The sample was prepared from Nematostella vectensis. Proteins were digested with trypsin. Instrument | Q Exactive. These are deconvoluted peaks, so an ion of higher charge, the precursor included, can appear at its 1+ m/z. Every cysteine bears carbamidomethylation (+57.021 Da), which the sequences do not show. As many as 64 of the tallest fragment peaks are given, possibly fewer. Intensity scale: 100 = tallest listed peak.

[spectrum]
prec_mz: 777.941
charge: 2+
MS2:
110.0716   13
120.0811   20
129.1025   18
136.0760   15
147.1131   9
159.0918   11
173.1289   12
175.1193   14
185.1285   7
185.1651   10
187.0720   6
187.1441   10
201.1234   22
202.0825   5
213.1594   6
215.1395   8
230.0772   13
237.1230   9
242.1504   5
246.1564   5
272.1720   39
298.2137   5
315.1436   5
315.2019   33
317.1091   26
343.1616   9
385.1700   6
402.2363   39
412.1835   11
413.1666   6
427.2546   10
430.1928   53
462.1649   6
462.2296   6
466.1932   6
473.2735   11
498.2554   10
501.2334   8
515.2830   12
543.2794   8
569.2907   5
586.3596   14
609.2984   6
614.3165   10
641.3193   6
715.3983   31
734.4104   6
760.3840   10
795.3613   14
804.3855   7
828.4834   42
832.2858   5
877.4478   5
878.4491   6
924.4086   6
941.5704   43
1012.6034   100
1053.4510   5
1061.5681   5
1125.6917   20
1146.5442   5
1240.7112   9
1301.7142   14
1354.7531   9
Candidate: LSNDIALIELASPAK, probability 99%
Modified residues: none | Molecular formula: C69H119N17O23 | Calculated monoisotopic mass: 1553.8665 Da | Intensity explained: 64% | Bond coverage: 12 of 14 | Order not shown by the fragments: L1-S2, P13-A14
Annotation: y10 (1012.6034) | b4 (430.1928) | y9 (941.5704) | y8 (828.4834) | y4 (402.2363) | y3 (315.2019) | y7 (715.3983) | internal SND (317.1091) | b2 (201.1234) | y11 (1125.6917) | y1-18 (129.1025) | y6 (586.3596) | internal ND (230.0772) | a5 (515.2830) | a2 (173.1289) | y5 (473.2735) | b4-18 (412.1835) | internal ALIE (427.2546) | b6 (614.3165) | internal NDI (343.1616) | y13 (1354.7531) | y12 (1240.7112) | y1 (147.1131) | b5 (543.2794) | internal IA (185.1285) | b4-17 (413.1666) | internal IAL (298.2137) | internal SN (202.0825)